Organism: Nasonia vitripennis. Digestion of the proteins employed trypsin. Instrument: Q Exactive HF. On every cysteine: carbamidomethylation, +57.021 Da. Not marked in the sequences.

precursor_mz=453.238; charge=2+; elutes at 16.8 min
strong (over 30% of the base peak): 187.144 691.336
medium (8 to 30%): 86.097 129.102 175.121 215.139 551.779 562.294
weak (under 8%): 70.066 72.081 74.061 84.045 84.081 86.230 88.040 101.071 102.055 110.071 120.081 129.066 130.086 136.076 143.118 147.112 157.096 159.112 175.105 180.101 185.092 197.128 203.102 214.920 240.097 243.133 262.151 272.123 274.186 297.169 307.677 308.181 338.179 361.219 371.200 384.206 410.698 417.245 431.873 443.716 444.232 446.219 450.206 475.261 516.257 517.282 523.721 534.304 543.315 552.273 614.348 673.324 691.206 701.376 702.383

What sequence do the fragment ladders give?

Precursor m/z 453.238 at 2+ works out to 904.461 Da neutral mass.

y series, C-terminal residue first, counted from water plus a proton (19.018):
y1 175.121: +156.103 = R
y2 262.151: +87.030 = S
y3 361.219: +99.068 = V
y4 475.261: +114.042 = N
y5 562.294: +87.033 = S
y6 691.336: +129.042 = E
Delta mass, final y ion to intact peptide (MH+): 214.13 = a gap (could be L/I + T, in either order)

From these steps alone: [214.13]ESNVSR.

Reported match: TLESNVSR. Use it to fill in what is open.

Gap 214.13 -> TL (214.132)
The whole peptide comes to 904.461 Da, against 904.461 measured.

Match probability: 0.99
Peak annotations: imm V (72.081) | a1 (74.061) | imm E-18 (84.045) | imm L/I (86.097) | imm E (102.055) | y1 (175.121) | a2 (187.144) | b2-18 (197.128) | b2 (215.139) | int. LE (243.133) | y2 (262.151) | y3 (361.219) | precursor-18^2+ (444.232) | y4 (475.261) | y5 (562.294) | y6-18 (673.324) | y6 (691.336)